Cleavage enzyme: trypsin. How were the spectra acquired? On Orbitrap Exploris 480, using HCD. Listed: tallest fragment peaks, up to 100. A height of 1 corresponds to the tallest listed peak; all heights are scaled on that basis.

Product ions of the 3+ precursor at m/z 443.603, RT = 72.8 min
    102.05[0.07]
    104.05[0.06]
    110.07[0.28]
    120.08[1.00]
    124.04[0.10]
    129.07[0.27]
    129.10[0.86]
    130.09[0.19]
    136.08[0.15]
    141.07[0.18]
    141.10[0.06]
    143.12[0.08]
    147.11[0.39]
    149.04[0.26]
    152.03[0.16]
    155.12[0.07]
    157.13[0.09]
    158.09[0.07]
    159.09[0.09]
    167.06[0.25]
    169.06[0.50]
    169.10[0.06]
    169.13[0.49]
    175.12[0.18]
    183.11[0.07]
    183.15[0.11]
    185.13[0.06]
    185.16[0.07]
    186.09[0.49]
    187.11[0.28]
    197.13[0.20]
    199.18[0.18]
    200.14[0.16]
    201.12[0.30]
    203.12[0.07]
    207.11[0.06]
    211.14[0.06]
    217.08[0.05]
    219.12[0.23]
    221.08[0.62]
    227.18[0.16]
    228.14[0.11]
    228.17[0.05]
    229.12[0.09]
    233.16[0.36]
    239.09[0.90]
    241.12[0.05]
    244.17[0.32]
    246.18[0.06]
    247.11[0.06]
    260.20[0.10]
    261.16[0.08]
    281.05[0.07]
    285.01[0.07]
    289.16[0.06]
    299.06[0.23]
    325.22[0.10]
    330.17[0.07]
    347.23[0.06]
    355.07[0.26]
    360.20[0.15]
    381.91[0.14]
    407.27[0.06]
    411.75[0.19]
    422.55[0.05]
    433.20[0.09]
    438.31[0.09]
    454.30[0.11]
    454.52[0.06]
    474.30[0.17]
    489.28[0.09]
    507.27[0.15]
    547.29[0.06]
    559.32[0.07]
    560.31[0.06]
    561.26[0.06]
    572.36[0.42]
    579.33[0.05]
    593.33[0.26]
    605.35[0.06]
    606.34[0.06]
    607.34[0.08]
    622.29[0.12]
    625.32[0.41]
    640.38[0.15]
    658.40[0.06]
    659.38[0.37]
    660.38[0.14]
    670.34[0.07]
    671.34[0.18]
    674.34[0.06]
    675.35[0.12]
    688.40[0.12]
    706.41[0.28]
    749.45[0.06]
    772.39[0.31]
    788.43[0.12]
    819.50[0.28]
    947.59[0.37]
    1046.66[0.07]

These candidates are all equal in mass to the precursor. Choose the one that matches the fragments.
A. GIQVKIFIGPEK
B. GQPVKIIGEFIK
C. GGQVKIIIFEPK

Candidate B, GQPVKIIGEFIK.

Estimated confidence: 99%
Marked peaks: F immonium = 120.08, y_1-H2O = 129.10, b_2-NH3 = 169.06, b_2 = 186.09, y_10++ = 572.36, y_1 = 147.11, y_8 = 947.59, y_7 = 819.50, y_6 = 706.41, y_5 = 593.33, y_1-NH3 = 130.09, y_8++ = 474.30, y_10+++ = 381.91, y_6-H2O = 688.40, y_2 = 260.20, PVK internal = 325.22, PVKI internal = 438.31, a_2 = 158.09, E immonium = 102.05, y_9 = 1046.66, y_3 = 407.27